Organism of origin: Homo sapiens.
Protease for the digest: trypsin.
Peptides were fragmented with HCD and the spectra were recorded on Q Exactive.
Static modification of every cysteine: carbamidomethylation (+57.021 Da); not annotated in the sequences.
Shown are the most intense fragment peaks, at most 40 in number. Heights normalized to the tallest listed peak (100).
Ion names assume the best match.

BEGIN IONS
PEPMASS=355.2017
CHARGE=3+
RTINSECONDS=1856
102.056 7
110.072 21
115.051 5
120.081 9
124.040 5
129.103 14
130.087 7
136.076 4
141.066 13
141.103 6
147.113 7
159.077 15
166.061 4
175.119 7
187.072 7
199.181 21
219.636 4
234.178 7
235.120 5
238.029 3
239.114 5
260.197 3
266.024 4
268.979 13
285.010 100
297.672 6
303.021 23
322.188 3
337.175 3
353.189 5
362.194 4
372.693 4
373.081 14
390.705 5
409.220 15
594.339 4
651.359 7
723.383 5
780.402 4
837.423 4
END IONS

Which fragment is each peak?
102.056 = Imm-E, 120.081 = Imm-F, 175.119 = y1, 199.181 = a2, 322.188 = y2, 390.705 = y5 2+, 409.220 = y3, 651.359 = y4, 780.402 = y5, 837.423 = y6

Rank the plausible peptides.
1. IIGEK(gg)SFR (99%)

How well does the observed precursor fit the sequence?
m/z calculated: 355.2013. Resulting error: +1.0 ppm.

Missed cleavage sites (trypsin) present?
Zero missed sites.

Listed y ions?
y1, y2, y3, y4, y5 and y6.

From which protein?
Serine/threonine-protein kinase D1 (PRKD1, Q15139), residues 733 to 740; number of other genes with the same peptide: 2.